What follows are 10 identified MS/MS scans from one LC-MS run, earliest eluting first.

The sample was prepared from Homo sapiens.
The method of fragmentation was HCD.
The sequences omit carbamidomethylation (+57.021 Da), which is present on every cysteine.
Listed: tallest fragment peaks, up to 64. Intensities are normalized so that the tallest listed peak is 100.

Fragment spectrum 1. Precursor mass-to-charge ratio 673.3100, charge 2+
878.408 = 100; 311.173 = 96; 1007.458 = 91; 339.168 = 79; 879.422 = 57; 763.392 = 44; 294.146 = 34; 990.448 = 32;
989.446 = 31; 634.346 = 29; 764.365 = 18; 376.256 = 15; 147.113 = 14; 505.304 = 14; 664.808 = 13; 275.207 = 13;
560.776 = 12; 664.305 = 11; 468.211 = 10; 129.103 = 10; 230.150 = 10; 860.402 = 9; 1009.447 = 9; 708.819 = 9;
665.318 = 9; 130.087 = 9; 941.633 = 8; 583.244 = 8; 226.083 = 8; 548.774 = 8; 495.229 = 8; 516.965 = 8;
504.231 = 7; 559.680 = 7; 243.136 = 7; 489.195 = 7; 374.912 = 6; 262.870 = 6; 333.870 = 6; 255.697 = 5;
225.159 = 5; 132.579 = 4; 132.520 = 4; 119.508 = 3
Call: [Gln->pyro-Glu]-QNIEDEEETKK
Confidence: very strong
Other possibilities: nothing close
Fragment ions: y1-H2O (129.103) | y1-NH3 (130.087) | y1 (147.113) | b2 (226.083) | int. TK (230.150) | int. IE (243.136) | y2 (275.207) | a3 (311.173) | b3 (339.168) | y3 (376.256) | b4 (468.211) | y8-H2O(2+) (495.229) | y8(2+) (504.231) | y4 (505.304) | y9(2+) (560.776) | b5 (583.244) | y5 (634.346) | precursor-H2O(2+) (664.305) | precursor-NH3(2+) (664.808) | y6 (763.392) | y7-H2O (860.402) | y7 (878.408) | y8-H2O (989.446) | y8-H2O M+1 (990.448) | y8 (1007.458)

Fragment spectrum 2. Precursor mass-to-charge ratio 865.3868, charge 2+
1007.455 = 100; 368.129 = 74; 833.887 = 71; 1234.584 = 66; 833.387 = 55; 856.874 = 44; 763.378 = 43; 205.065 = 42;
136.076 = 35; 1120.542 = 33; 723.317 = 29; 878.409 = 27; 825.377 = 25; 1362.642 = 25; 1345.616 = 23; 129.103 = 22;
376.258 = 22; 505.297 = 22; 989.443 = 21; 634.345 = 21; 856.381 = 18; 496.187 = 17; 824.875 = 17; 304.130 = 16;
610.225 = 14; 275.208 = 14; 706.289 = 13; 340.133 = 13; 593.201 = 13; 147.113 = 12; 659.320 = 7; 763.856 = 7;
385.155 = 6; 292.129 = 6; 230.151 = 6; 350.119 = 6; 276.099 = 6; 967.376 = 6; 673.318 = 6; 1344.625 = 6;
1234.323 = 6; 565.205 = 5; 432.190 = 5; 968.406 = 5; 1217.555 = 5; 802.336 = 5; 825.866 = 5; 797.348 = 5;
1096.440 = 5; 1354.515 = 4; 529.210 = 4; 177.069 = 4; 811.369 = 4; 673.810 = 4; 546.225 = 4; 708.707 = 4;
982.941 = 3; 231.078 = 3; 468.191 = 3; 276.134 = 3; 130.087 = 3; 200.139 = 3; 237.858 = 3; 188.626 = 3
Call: M[Oxidation]GYQNIEDEEETKK
Confidence: very strong
Other possibilities: nothing close
Fragment ions: y1-H2O (129.103) | y1-NH3 (130.087) | imm(Y) (136.076) | y1 (147.113) | a2 (177.069) | b2 (205.065) | int. TK (230.151) | y2 (275.208) | int. YQ (292.129) | b3-CH4SO (304.130) | a3 (340.133) | b3-H2O (350.119) | b3 (368.129) | y3 (376.258) | b4-CH4SO (432.190) | a4 (468.191) | b4 (496.187) | y4 (505.297) | b5-NH3 (593.201) | b5 (610.225) | y5 (634.345) | b6-CH4SO (659.320) | y11-NH3(2+) (673.318) | b6-NH3 (706.289) | b6 (723.317) | y6 (763.378) | precursor-CH4SO(2+) (833.387) | precursor-CH4SO(2+) M+1 (833.887) | precursor-H2O(2+) (856.381) | precursor-NH3(2+) (856.874) | y7 (878.409) | b8 (967.376) | y8-H2O (989.443) | y8 (1007.455) | b9 (1096.440) | y9 (1120.542) | y10-NH3 (1217.555) | y10 (1234.584) | y11-H2O (1344.625) | y11-NH3 (1345.616) | b11 (1354.515) | y11 (1362.642)

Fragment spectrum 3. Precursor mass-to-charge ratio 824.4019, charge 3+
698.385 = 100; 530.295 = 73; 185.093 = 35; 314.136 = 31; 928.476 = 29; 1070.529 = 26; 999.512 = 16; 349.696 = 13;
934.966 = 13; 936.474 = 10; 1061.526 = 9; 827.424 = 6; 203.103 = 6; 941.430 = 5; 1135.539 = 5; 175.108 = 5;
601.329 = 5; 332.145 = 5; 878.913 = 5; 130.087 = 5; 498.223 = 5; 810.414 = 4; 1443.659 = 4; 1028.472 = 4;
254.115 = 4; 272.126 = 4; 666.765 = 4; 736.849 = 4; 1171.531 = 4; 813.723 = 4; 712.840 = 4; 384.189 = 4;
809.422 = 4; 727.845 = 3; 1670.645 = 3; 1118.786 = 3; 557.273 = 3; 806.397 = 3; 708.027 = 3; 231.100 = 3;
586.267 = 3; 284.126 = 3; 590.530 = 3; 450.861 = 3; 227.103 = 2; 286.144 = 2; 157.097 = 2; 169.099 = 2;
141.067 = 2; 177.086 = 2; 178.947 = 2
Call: TTEPSSPEGKEESLATEPAPGTQK
Confidence: strong
Other possibilities: nothing close
Fragment ions: y1-NH3 (130.087) | int. PA (169.099) | a2 (175.108) | b2-H2O (185.093) | b2 (203.103) | int. EP (227.103) | int. TE (231.100) | int. PSS-H2O (254.115) | int. PSS (272.126) | int. PEG (284.126) | b3-H2O (314.136) | b3 (332.145) | y7(2+) (349.696) | int. PGTQ (384.189) | b5-H2O (498.223) | y5 (530.295) | y6 (601.329) | y7 (698.385) | b14(2+) (736.849) | y8-H2O (809.422) | y8 (827.424) | y9 (928.476) | y18(2+) (934.966) | y10 (999.512) | y21-H2O(2+) (1061.526) | y21(2+) (1070.529)

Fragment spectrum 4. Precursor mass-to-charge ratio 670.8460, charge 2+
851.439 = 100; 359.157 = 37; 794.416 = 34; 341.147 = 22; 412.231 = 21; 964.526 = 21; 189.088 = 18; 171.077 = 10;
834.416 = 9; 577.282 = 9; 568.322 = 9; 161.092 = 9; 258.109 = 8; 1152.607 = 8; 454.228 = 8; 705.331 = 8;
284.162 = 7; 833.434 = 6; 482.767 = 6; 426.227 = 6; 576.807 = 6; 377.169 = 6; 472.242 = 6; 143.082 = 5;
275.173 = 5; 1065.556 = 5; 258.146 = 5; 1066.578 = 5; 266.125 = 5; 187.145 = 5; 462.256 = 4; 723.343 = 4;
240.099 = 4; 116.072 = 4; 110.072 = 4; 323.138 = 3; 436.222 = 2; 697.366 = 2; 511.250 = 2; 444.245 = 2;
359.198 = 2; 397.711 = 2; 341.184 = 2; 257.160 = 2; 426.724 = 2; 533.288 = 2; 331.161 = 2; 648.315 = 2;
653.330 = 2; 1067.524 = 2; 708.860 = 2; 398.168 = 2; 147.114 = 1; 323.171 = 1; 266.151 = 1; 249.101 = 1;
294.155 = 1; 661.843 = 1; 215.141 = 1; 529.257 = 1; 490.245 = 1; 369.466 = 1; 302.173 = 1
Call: STSTIGPEGVHQK
Confidence: very strong
Other possibilities: nothing close
Fragment ions: imm(H) (110.072) | y1 (147.114) | a2 (161.092) | b2-H2O (171.077) | int. TI-CO (187.145) | b2 (189.088) | int. TI (215.141) | y2-H2O (257.160) | b3-H2O (258.109) | y2-NH3 (258.146) | int. HQ (266.125) | y2 (275.173) | int. STI-H2O (284.162) | int. GVH (294.155) | int. STI (302.173) | int. GPEG (341.147) | b4-H2O (359.157) | b4 (377.169) | y7(2+) (397.711) | y3 (412.231) | y8(2+) (426.227) | b5-H2O (472.242) | y9(2+) (482.767) | b6-H2O (529.257) | y10(2+) (533.288) | y5 (568.322) | y11(2+) (576.807) | int. PEGVHQ (648.315) | precursor-H2O(2+) (661.843) | y6 (697.366) | y7 (794.416) | y8-H2O (833.434) | y8-NH3 (834.416) | y8 (851.439) | y9 (964.526) | y11 (1152.607)

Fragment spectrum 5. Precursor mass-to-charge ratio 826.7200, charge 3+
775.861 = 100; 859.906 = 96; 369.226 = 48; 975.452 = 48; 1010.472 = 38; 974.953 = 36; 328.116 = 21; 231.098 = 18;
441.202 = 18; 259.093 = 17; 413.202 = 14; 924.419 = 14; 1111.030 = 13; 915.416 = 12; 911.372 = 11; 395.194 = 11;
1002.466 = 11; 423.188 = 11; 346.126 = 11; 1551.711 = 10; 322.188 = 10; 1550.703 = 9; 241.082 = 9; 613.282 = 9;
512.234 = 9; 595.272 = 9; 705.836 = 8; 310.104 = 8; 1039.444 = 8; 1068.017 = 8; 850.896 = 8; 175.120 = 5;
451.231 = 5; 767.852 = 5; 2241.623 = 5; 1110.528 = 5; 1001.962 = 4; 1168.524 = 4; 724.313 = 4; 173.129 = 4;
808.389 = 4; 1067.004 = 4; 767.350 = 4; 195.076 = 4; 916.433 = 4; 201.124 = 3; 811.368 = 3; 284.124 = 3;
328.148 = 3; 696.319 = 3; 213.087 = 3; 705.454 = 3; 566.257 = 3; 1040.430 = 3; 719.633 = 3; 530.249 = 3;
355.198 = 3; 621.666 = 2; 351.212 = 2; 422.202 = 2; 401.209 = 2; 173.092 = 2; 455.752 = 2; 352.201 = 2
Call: EESLATEPAPGTQKKKRCQCC
Confidence: strong
Other possibilities: nothing close
Fragment ions: int. AT (173.092) | a2 (231.098) | b2-H2O (241.082) | b2 (259.093) | b3-H2O (328.116) | int. TEP (328.148) | b3 (346.126) | b4-H2O (441.202) | b5-H2O (512.234) | b5 (530.249) | b6-H2O (613.282) | y12-NH3(2+) (767.350) | y12-NH3(2+) M+1 (767.852) | y12(2+) (775.861) | y13(2+) (811.368) | y14-H2O(2+) (850.896) | y14(2+) (859.906) | y6 (911.372) | y15-H2O(2+) (915.416) | y15(2+) (924.419) | y16(2+) (974.953) | y16(2+) M+1 (975.452) | y17-NH3(2+) (1001.962) | y17(2+) (1010.472) | y7 (1039.444) | y18(2+) (1067.004) | y19(2+) (1110.528) | y12 (1550.703) | y12 M+1 (1551.711)

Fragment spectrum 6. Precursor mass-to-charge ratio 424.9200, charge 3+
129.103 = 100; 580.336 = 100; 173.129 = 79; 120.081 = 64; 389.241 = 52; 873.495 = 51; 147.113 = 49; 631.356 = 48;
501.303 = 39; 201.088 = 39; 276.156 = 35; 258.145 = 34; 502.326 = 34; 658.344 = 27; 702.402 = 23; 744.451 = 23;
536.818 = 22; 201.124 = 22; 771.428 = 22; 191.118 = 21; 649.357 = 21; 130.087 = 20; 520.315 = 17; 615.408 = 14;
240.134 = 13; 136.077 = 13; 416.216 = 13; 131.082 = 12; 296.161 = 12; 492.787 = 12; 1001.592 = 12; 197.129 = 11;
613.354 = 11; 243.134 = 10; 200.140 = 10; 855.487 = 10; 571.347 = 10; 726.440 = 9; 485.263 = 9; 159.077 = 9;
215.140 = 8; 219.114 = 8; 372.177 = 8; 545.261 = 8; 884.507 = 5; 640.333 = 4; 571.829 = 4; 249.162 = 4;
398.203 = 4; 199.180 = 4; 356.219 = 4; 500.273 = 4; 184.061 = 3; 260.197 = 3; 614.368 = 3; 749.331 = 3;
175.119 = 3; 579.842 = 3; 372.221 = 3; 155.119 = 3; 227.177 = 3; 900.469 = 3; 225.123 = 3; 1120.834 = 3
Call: ISAKEQ[Deamidated]IILEK
Confidence: very strong
Other possibilities: nothing close
Fragment ions: y1-H2O (129.103) | y1-NH3 (130.087) | int. SA-CO (131.082) | y1 (147.113) | int. SA (159.077) | a2 (173.129) | int. II-CO (199.180) | int. AK (200.140) | b2 (201.124) | int. Q[Deamidated]I-CO (215.140) | int. II (227.177) | int. Q[Deamidated]I (243.134) | y2-H2O (258.145) | y2 (276.156) | int. Q[Deamidated]II (356.219) | int. EQ[Deamidated]I (372.177) | y3 (389.241) | int. SAKE (416.216) | int. EQ[Deamidated]II (485.263) | y8-NH3(2+) (492.787) | int. KEQ[Deamidated]I (500.273) | y8(2+) (501.303) | y4 (502.326) | y9(2+) (536.818) | y10(2+) (580.336) | y5 (615.408) | b6-H2O (640.333) | b6 (658.344) | y6-H2O (726.440) | y6 (744.451) | b7 (771.428) | y7-H2O (855.487) | y7 (873.495) | b8 (884.507) | y8 (1001.592)

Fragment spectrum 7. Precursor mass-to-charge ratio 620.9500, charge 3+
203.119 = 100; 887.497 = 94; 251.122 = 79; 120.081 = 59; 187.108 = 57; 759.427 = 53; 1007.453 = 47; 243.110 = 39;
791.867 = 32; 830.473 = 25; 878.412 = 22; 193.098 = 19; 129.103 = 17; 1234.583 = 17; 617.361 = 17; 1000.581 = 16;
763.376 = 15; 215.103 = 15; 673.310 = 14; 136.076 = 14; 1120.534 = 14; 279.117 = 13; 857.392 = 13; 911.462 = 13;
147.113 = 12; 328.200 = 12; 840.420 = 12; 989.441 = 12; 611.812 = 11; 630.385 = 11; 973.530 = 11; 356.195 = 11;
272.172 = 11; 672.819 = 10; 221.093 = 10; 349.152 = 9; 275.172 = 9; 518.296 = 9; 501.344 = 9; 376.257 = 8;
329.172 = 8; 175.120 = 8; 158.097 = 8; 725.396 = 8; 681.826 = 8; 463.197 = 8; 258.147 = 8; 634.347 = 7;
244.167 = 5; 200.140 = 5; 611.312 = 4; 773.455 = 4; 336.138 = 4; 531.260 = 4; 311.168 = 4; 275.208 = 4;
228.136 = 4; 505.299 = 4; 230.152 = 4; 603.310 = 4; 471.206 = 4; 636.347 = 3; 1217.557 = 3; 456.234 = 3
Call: FMGYQNIEDEEETKK
Confidence: very strong
Other possibilities: nothing close
Fragment ions: imm(F) (120.081) | y1-H2O (129.103) | imm(Y) (136.076) | y1 (147.113) | a2 (251.122) | y2 (275.208) | b2 (279.117) | b3 (336.138) | int. GYQ (349.152) | int. QNI (356.195) | y3 (376.257) | int. GYQN (463.197) | y4 (505.299) | y5 (634.347) | y11-H2O(2+) (672.819) | y11-NH3(2+) (673.310) | y11(2+) (681.826) | y6 (763.376) | y13(2+) (791.867) | y14(2+) (857.392) | y7 (878.412) | y8-H2O (989.441) | y8 (1007.453) | y9 (1120.534) | y10-NH3 (1217.557) | y10 (1234.583)

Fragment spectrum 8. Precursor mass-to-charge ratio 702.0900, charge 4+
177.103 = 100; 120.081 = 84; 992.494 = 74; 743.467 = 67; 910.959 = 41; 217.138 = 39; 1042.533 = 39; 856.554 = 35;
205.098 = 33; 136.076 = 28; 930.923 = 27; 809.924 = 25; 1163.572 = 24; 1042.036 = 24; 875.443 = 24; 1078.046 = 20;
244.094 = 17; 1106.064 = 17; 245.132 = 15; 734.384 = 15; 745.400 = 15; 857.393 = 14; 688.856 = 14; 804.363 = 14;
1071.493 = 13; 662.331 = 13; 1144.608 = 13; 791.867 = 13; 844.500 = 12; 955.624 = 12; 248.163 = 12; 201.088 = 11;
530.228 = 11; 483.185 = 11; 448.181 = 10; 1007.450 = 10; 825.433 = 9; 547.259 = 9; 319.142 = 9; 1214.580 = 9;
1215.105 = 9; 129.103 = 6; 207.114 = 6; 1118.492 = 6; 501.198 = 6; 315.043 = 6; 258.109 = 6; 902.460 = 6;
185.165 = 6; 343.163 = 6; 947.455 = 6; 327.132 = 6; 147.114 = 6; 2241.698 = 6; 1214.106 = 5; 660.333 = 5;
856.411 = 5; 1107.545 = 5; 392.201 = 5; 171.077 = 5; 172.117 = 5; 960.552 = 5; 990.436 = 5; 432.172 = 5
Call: GFSSTDGAVYAMEINVEKDKQTGETK
Confidence: very strong
Other possibilities: nothing close
Fragment ions: imm(F) (120.081) | y1-H2O (129.103) | imm(Y) (136.076) | y1 (147.114) | a2 (177.103) | b2 (205.098) | int. DGA (244.094) | y2 (248.163) | int. NVE (343.163) | y12(2+) (688.856) | y13(2+) (745.400) | b9-H2O (804.363) | y14(2+) (809.924) | y15(2+) (875.443) | y16-NH3(2+) (902.460) | y16(2+) (910.959) | y17(2+) (992.494) | y18(2+) (1042.036) | y18(2+) M+1 (1042.533) | y20(2+) (1106.064) | y21(2+) (1163.572) | y22(2+) (1214.106)

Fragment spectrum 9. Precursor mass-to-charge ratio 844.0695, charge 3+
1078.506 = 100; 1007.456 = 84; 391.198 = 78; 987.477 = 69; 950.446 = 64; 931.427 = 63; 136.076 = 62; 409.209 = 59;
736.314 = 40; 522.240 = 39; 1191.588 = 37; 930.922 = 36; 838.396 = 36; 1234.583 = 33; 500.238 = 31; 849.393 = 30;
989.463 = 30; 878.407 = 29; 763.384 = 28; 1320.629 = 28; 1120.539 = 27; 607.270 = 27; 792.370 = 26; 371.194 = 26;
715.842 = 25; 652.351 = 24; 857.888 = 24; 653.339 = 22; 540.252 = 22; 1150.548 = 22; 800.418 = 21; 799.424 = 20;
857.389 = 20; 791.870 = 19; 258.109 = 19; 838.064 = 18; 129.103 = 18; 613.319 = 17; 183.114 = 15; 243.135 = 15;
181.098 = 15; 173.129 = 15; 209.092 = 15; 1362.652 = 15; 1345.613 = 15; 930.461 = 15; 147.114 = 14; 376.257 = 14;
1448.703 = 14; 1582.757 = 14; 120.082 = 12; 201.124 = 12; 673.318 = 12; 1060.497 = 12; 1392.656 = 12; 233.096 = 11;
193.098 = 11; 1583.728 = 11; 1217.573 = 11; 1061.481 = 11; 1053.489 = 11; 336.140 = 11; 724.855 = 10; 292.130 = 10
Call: QPVTMIFMGYQNIEDEEETKK
Confidence: very strong
Other possibilities: nothing close
Fragment ions: imm(F) (120.082) | y1-H2O (129.103) | imm(Y) (136.076) | y1 (147.114) | int. VT-CO (173.129) | int. VT-H2O (183.114) | int. VT (201.124) | b2-NH3 (209.092) | int. TM (233.096) | int. IE (243.135) | int. YQ (292.130) | int. FMG (336.140) | y3 (376.257) | b4-NH3 (409.209) | b5-NH3 (540.252) | b6-H2O (652.351) | b6-NH3 (653.339) | y11-NH3(2+) (673.318) | y6 (763.384) | y13(2+) (791.870) | y13(2+) M+1 (792.370) | b7-H2O (799.424) | precursor-H2O(3+) (838.064) | precursor-NH3(3+) (838.396) | y14(2+) (857.389) | y14(2+) M+1 (857.888) | y7 (878.407) | b8-H2O (930.461) | y15(2+) (930.922) | y15(2+) M+1 (931.427) | y8 (1007.456) | y9 (1120.539) | b10-H2O (1150.548) | y10 (1234.583) | y11-NH3 (1345.613) | y11 (1362.652) | b12-H2O (1392.656)

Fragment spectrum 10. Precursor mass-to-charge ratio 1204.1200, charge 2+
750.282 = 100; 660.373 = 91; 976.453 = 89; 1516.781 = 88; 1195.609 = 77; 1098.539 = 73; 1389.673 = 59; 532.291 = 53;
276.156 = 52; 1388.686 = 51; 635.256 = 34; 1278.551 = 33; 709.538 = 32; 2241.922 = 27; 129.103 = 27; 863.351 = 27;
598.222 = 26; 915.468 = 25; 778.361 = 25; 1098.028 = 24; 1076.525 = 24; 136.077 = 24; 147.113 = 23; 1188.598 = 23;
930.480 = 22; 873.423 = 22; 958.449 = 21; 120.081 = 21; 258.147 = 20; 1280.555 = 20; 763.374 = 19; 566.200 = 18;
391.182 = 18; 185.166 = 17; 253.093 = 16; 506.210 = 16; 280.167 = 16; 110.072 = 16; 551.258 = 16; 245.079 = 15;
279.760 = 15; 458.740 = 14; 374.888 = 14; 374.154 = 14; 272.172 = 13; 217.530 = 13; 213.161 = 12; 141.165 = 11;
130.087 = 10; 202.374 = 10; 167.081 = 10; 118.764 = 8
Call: VLGYDETIKAELVLIDEDDEK
Confidence: very strong
Other possibilities: nothing close
Fragment ions: y1-H2O (129.103) | y1-NH3 (130.087) | imm(Y) (136.077) | y1 (147.113) | a2 (185.166) | b2 (213.161) | int. DE (245.079) | y2-H2O (258.147) | y2 (276.156) | y3-NH3 (374.154) | y3 (391.182) | y4 (506.210) | y5 (635.256) | y6 (750.282) | b7 (778.361) | y7 (863.351) | b8-H2O (873.423) | y16(2+) (930.480) | y8-H2O (958.449) | y8 (976.453) | y19(2+) (1098.028) | y10 (1188.598) | precursor-NH3(2+) (1195.609) | y12 (1388.686) | y13 (1516.781)